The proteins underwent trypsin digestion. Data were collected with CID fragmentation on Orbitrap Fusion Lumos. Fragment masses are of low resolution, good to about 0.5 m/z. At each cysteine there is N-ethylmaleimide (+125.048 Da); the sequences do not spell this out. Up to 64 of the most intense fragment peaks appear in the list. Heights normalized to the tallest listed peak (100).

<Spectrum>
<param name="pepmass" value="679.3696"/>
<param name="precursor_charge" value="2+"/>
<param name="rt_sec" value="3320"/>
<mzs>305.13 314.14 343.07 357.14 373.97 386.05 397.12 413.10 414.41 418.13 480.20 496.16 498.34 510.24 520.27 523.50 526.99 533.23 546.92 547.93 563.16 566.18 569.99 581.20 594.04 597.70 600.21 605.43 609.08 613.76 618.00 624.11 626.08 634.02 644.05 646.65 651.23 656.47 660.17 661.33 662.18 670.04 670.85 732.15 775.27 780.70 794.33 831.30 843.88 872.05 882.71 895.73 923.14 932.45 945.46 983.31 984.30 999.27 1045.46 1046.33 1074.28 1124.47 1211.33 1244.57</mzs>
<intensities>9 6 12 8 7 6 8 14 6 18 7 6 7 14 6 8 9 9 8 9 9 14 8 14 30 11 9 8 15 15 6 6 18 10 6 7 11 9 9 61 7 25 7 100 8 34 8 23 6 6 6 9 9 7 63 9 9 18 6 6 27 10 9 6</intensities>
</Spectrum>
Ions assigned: y3 (305.13) | b4 (413.10) | y4 (418.13) | b5-17 (510.24) | b5 (526.99) | y11^2 (594.04) | y6-18 (600.21) | b6-17 (609.08) | b6 (626.08) | y7 (732.15) | b8-17 (794.33) | y8 (831.30) | y9 (945.46) | y10 (1074.28) | b11 (1124.47) | b12 (1211.33) | y12 (1244.57)
Call: IGLENVNAELASK, 99%
Modifications: none; Calculated mass: 1356.7249 Da; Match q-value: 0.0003